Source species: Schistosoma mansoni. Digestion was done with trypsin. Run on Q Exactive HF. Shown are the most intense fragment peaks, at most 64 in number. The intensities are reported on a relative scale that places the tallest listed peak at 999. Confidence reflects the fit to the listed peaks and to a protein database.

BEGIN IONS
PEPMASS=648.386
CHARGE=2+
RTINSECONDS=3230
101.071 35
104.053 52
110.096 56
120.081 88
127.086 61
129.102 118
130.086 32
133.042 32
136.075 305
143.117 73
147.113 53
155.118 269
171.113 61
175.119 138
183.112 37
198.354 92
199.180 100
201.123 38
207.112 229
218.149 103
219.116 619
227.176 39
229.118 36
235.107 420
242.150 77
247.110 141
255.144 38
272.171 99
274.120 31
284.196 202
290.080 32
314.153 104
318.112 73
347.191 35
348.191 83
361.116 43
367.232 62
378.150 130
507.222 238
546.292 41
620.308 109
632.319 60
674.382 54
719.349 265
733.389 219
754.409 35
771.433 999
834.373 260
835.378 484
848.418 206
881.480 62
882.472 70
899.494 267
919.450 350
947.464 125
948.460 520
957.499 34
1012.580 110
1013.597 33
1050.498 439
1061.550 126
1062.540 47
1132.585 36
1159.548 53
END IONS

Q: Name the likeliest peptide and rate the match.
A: IGIIQPGLTVER (very high)

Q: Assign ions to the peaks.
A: {"y1 +R": 175.119, "y6": 674.382, "y7 +P": 771.433, "y8 +Q": 899.494, "y9 +I": 1012.580, "b2 +IG": 171.113, "b3 +I": 284.196, "y7-NH3": 754.409, "y8-H2O": 881.480, "y8-NH3": 882.472, "a2": 143.117, "imm Q": 101.071}
Likely also present: M(+15.99)VMADLLC(+57.02)EAK, charge 2, m/z 648.80; its peaks: y1 147.113, y2 218.149, b2 247.110, y3 347.191, b3 378.150, y4 507.222, y5 620.308, y6 733.389, y7 848.418, y8 919.450, y9 1050.498